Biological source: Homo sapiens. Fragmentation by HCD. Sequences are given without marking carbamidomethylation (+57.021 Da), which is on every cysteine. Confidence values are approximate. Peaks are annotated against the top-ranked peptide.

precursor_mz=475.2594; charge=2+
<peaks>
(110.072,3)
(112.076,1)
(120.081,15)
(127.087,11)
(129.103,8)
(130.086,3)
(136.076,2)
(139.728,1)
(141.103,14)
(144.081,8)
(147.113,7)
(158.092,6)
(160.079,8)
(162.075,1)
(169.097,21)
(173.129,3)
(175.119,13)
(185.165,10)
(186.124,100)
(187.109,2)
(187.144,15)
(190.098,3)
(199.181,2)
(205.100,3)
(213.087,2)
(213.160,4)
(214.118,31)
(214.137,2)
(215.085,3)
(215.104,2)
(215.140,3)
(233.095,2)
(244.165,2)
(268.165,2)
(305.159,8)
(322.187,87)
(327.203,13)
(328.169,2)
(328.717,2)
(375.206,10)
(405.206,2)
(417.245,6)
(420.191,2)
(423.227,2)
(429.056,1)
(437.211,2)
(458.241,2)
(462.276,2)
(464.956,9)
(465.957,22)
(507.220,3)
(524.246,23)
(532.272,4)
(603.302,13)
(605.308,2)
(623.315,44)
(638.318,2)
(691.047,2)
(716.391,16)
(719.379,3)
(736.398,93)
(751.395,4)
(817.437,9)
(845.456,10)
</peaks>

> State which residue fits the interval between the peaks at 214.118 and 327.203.
Delta = 113.085; match: leucine or isoleucine (L/I) (residue mass 113.084).

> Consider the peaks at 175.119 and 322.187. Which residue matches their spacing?
The interval measures 147.068 and matches phenylalanine (F), residue mass 147.068.

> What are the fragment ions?
120.081 (imm F), 158.092 (y(1)-NH3), 169.097 (int. VS-H2O), 175.119 (y(1)), 185.165 (int. VL-CO), 186.124 (a(2)), 187.109 (int. VS), 213.160 (int. VL), 214.118 (b(2)), 305.159 (y(2)-NH3), 322.187 (y(2)), 327.203 (b(3)), 420.191 (y(3)-NH3), 437.211 (y(3)), 507.220 (y(4)-NH3), 524.246 (y(4)), 605.308 (y(5)-H2O), 623.315 (y(5)), 719.379 (y(6)-NH3), 736.398 (y(6))

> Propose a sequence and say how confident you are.
1. NVLVSDFR (firm)

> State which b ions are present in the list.
b2 and b3.

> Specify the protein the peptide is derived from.
1-acylglycerol-3-phosphate O-acyltransferase PNPLA3 (PNPLA3, Q9NST1), residues 126 to 133.

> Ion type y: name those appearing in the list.
y1, y2, y3, y4, y5 and y6.